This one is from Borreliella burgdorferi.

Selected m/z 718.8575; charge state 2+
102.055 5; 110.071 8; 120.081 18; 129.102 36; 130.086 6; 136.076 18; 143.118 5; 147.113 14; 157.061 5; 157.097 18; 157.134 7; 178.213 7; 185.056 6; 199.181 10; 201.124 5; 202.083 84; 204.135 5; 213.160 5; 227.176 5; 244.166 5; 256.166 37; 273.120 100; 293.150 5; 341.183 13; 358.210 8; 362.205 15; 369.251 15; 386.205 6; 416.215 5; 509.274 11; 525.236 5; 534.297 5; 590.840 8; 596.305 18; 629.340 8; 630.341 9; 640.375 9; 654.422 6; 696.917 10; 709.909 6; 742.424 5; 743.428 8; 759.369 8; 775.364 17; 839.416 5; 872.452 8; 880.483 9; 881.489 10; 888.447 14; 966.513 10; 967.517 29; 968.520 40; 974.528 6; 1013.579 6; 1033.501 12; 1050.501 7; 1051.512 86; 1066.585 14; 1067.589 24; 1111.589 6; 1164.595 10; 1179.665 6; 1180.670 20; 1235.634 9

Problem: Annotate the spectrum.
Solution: immonium E 102.06, y1-18 129.10, y1-17 130.09, y1 147.11, b2-17 185.06, b2 202.08, b3 273.12, a4 358.21, b4 386.21, y9-18 1033.50, y9 1051.51, b10 1066.59, y10 1164.60, y11 1235.63

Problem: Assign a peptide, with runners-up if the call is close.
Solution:
- NSAIKVPLENGS[+79.9663]K [highly likely]